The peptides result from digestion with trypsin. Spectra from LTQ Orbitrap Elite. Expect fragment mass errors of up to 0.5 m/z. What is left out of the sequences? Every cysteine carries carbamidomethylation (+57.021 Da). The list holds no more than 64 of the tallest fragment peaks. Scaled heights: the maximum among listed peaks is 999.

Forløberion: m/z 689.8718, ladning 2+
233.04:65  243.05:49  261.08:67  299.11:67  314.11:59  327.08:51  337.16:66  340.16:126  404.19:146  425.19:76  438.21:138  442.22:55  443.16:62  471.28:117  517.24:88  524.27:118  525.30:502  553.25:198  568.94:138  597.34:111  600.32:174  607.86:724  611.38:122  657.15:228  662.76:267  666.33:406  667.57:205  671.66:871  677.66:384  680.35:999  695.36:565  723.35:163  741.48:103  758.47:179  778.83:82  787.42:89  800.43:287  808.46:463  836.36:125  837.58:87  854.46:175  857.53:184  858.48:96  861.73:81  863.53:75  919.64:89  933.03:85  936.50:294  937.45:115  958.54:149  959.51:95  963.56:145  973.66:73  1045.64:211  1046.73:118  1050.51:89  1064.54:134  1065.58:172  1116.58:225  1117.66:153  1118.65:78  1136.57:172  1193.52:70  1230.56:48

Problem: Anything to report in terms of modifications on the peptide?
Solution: Yes. What should be reported: a SILAC label on K13.

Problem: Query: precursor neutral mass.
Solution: It is 1377.729 Da, since (m/z − 1.00728) × 2 gives that value.

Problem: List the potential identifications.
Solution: ELAEQLGLSTGEK(+4) 0.99

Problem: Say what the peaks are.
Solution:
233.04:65 [none]  243.05:49 [b2]  261.08:67 [none]  299.11:67 [none]  314.11:59 [b3]  327.08:51 [none]  337.16:66 [y3]  340.16:126 [none]  404.19:146 [none]  425.19:76 [b4-H2O]  438.21:138 [y4]  442.22:55 [none]  443.16:62 [b4]  471.28:117 [none]  517.24:88 [none]  524.27:118 [none]  525.30:502 [y5]  553.25:198 [b5-H2O]  568.94:138 [y11^2]  597.34:111 [none]  600.32:174 [none]  607.86:724 [none]  611.38:122 [none]  657.15:228 [none]  662.76:267 [none]  666.33:406 [b6-H2O]  667.57:205 [none]  671.66:871 [none]  677.66:384 [none]  680.35:999 [none]  695.36:565 [y7]  723.35:163 [b7-H2O]  741.48:103 [b7]  758.47:179 [none]  778.83:82 [none]  787.42:89 [none]  800.43:287 [none]  808.46:463 [y8]  836.36:125 [b8-H2O]  837.58:87 [none]  854.46:175 [b8]  857.53:184 [none]  858.48:96 [none]  861.73:81 [none]  863.53:75 [none]  919.64:89 [none]  933.03:85 [none]  936.50:294 [y9]  937.45:115 [y9 isotope]  958.54:149 [none]  959.51:95 [none]  963.56:145 [none]  973.66:73 [none]  1045.64:211 [none]  1046.73:118 [none]  1050.51:89 [none]  1064.54:134 [none]  1065.58:172 [y10]  1116.58:225 [none]  1117.66:153 [none]  1118.65:78 [none]  1136.57:172 [y11]  1193.52:70 [none]  1230.56:48 [none]

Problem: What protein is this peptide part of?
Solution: Eukaryotic translation initiation factor 3 subunit G (EIF3G, O75821), residues 181 to 193.

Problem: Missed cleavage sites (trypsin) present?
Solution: None present.

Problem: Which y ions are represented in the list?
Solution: y3, y4, y5, y7, y8, y9, y10 and y11.

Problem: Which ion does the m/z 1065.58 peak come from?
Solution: For m/z 1065.58, the assignment is y10: the last 10 residues (EQLGLSTGEK), charge 1+.